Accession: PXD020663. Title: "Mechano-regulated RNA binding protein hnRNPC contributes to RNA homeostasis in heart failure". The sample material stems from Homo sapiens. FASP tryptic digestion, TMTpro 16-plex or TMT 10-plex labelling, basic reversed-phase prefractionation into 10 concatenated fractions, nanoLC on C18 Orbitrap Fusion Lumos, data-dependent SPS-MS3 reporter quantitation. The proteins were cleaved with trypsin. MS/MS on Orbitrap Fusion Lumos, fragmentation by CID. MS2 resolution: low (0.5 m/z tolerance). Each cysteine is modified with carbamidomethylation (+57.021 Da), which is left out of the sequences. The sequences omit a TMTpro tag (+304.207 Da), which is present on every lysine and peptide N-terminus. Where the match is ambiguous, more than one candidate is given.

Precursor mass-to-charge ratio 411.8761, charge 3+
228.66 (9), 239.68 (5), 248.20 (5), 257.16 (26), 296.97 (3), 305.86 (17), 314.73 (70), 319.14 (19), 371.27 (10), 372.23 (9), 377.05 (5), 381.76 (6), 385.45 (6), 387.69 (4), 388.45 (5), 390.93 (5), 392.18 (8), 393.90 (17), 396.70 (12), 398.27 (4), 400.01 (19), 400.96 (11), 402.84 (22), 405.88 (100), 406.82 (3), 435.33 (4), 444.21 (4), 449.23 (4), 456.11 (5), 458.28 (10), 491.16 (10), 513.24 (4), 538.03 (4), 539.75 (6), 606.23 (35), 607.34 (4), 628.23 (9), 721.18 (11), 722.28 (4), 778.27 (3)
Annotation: 228.66 -> y4²⁺ | 257.16 -> y5²⁺ | 314.73 -> y6²⁺ | 319.14 -> y3 | 392.18 -> b1 | 405.88 -> precursor-H2O³⁺ | 456.11 -> y4 | 458.28 -> b6²⁺ | 491.16 -> b2 | 513.24 -> y5 | 606.23 -> b3 | 607.34 -> b3 iso1 | 628.23 -> y6 | 721.18 -> b4 | 722.28 -> b4 iso1 | 778.27 -> b5
Proposed peptides:
#1 SVDN[Deamidated]GHSGR, 99%
Theoretical neutral mass: 1232.6070 Da
Bonds covered: 6 of 8
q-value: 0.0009
Measured neutral mass: 1232.606 Da
Stretches of unproven order: S7-R9